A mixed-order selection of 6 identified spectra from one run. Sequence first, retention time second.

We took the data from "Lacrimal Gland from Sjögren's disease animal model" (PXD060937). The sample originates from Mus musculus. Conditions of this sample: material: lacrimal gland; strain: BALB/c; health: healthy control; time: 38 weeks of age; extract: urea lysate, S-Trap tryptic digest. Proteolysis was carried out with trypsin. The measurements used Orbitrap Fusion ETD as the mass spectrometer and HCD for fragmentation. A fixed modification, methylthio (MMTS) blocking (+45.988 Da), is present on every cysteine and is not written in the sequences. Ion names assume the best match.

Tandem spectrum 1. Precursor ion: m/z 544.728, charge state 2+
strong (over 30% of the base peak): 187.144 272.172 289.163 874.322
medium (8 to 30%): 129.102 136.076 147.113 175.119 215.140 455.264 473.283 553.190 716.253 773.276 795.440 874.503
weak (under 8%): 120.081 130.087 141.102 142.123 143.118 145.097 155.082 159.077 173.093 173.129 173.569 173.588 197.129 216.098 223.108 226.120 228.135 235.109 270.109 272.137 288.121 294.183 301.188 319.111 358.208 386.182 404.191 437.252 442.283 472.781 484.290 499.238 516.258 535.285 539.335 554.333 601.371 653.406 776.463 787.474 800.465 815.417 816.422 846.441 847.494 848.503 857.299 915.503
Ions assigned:
175.119	y1
289.163	y2
404.191	y3
553.190	y4
716.253	y5
773.276	y6
874.322	y7
215.140	b2
272.137	y2-17
386.182	y3-18
857.299	y7-17
197.129	b2-18
187.144	a2
159.077	internal TG
136.076	Y immonium
Assignment: TITGYCN(+0.98)NR
Probability: 99%
Eluted at 41.3 min

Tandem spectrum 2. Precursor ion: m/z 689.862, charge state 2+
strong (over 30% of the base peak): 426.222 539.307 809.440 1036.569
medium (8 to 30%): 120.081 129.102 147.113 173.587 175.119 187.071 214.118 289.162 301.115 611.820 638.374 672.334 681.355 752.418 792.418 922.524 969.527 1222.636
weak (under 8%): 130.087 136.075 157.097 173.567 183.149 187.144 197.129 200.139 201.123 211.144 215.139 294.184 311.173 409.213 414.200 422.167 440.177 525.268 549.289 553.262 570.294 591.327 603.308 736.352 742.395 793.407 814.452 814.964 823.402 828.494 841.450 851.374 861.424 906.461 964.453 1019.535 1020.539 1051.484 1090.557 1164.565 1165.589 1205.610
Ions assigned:
175.119	y1
289.162	y2
426.222	y3
539.307	y4
638.374	y5
752.418	y6
809.440	y7
922.524	y8
1036.569	y9
1222.636	y11
611.820	y11^2
157.097	b2
214.118	b3
570.294	b6
1090.557	b11
792.418	y7-17
1019.535	y9-17
1205.610	y11-17
603.308	y11-17^2
440.177	b5-17
553.262	b6-17
823.402	b9-17
129.102	a2
681.355	parent-17^2
187.071	internal GE
301.115	internal GEN
414.200	internal GENL
1020.539	y9-17 13C
Assignment: GVGENLGNVIHNR
Probability: 99%
Eluted at 52.7 min

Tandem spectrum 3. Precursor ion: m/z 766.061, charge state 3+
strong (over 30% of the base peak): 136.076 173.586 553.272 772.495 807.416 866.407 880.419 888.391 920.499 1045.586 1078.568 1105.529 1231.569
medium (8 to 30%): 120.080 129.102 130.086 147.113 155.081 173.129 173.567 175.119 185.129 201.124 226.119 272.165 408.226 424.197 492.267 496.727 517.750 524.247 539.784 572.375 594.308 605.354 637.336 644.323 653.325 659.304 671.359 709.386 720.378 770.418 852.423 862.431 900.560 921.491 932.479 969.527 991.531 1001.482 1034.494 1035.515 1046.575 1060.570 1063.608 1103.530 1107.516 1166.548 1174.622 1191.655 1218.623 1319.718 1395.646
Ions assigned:
147.113	y1
492.267	y4
605.354	y5
720.378	y6
807.416	y7
920.499	y8
991.531	y9
1078.568	y10
539.784	y10^2
1191.655	y11
1319.718	y13
424.197	b5
880.419	b9
1034.494	b11
517.750	b11^2
1105.529	b12
553.272	b12^2
1218.623	b13
653.325	b14^2
129.102	y1-18
130.086	y1-17
1060.570	y10-18
1174.622	y11-17
644.323	b14-18^2
852.423	a9
155.081	internal PG
173.129	internal LS-28
185.129	internal AL
201.124	internal LS
226.119	internal PGA
Assignment: SAAGHLDDLPGALSALSDLHAHK
Probability: 99%
Eluted at 77.6 min

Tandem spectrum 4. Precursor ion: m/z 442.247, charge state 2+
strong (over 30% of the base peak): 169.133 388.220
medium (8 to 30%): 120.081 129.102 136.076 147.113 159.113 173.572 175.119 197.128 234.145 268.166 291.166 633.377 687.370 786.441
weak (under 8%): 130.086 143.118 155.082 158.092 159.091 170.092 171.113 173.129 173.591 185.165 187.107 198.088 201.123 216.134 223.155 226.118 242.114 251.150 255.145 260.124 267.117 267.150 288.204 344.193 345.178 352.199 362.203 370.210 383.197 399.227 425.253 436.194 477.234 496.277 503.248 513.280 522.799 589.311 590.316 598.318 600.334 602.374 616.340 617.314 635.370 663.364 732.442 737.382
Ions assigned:
147.113	y1
234.145	y2
291.166	y3
388.220	y4
503.248	y5
616.340	y6
687.370	y7
344.193	y7^2
786.441	y8
197.128	b2
268.166	b3
496.277	b5
737.382	b8
129.102	y1-18
130.086	y1-17
216.134	y2-18
370.210	y4-18
598.318	y6-18
169.133	a2
143.118	internal VA-28
155.082	internal PG
171.113	internal VA
242.114	internal PGS
399.227	internal VALD
Assignment: PVALDPGSK
Probability: 99%
Eluted at 39.9 min

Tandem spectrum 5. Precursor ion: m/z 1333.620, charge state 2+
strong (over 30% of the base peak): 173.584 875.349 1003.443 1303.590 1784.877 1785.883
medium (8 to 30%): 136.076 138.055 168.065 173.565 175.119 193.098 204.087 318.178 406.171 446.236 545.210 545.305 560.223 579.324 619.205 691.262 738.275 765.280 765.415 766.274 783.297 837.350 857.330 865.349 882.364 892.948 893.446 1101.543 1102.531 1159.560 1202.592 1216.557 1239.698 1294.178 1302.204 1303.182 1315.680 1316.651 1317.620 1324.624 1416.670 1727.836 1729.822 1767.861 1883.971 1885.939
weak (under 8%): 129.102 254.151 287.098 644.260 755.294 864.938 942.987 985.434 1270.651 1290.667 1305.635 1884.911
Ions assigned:
560.223	y4
691.262	y5
875.349	y7
1003.443	y8
1216.557	y10
1303.590	y11
1416.670	y12
1784.877	y16
892.948	y16^2
1101.543	y20^2
783.297	b7
882.364	b8
129.102	y1-18
857.330	y7-18
985.434	y8-18
1767.861	y16-17
619.205	b6-17
765.280	b7-18
766.274	b7-17
865.349	b8-17
193.098	a2
1324.624	parent-18^2
254.151	internal VGP
287.098	internal N(+0.98)GN
136.076	Y immonium
893.446	y16^2 13C
1785.883	y16 13C
Assignment: GYEN(+0.98)GNFVGPTIISNVKPSMTCYK
Probability: 95%
Eluted at 71.9 min

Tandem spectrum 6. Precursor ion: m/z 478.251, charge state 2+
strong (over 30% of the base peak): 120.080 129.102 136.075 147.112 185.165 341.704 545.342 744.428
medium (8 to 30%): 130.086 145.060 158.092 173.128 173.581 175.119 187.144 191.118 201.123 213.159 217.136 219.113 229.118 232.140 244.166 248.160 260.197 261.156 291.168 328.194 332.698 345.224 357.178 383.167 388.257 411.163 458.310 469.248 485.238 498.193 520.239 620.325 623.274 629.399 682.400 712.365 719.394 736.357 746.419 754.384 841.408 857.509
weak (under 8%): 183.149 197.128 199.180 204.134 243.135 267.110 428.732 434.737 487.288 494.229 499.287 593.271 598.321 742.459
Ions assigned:
175.119	y1
232.140	y2
345.224	y3
458.310	y4
545.342	y5
682.400	y6
341.704	y6^2
434.737	y8^2
145.060	b2
411.163	b4
498.193	b5
158.092	y1-17
328.194	y3-17
332.698	y6-18^2
593.271	b6-18
383.167	a4
469.248	parent-18^2
Assignment: SGEHSIIGR
Probability: 99%
Eluted at 44.3 min